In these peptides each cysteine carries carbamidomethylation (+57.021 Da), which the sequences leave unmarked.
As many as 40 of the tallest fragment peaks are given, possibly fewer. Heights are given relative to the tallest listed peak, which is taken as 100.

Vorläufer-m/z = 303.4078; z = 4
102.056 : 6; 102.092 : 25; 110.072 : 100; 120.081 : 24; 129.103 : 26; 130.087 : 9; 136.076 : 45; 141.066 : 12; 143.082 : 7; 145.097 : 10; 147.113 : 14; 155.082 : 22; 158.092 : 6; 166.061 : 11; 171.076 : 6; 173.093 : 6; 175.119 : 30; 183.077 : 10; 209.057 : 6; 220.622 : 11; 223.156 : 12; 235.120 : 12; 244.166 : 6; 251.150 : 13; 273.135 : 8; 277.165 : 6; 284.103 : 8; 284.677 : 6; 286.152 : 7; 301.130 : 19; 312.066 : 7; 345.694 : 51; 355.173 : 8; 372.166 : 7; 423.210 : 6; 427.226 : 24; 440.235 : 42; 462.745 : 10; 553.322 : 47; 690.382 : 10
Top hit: ANTAYHLHQR, very strong, 98%
Elemental formula: C52H79N19O15 | Error: +1.5 ppm | Cleavages seen: 6 of 9 | Organism: Homo sapiens | Measured neutral mass: 1209.602 Da | Order not fixed by the main ion series: A1-T3, H8-Q9
Fragment assignments: 175.12: y1; 440.24: y3; 220.62: y3++; 553.32: y4; 277.17: y4++; 690.38: y5; 345.69: y5++; 427.23: y6++; 462.75: y7++; 286.15: y2-NH3; 423.21: y3-NH3; 158.09: a2; 145.10: internal TA-CO; 155.08: internal TA-H2O; 173.09: internal TA; 223.16: internal HL-CO; 251.15: internal HL; 273.14: internal YH-CO; 301.13: internal YH; 372.17: internal AYH; 110.07: imm H; 136.08: imm Y

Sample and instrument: This sample is of Homo sapiens origin. The sample: material: cells; extract: HLA class I bound peptides (immunoprecipitation); fraction: SCX fraction 3. Which fragmentation method? HCD.